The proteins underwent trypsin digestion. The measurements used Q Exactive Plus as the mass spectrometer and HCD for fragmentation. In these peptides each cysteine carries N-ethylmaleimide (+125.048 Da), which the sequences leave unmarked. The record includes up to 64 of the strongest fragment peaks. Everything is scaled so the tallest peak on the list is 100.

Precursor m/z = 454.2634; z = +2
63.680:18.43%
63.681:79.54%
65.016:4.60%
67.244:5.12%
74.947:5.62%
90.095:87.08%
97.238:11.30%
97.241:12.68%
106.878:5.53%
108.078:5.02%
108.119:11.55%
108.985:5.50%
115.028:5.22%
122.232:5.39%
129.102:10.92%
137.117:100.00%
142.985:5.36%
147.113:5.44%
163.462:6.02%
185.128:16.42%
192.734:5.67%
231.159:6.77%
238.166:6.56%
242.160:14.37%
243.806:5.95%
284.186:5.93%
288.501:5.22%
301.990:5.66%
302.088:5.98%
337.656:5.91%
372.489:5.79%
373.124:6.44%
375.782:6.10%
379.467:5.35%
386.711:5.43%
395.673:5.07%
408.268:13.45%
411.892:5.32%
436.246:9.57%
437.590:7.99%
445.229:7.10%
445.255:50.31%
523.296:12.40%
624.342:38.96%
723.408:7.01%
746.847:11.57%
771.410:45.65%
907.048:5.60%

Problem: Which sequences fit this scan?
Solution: K[+8.0142]FTDSK[+8.0142]R[+10.0083] - 99%

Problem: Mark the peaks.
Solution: 185.13 is y1, 284.19 is b2, 408.27 is y3, 445.26 is p-H2O++, 523.30 is y4, 624.34 is y5, 723.41 is b6, 771.41 is y6

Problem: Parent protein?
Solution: Protein ROP (Rop, Q07327), residues 318 to 324.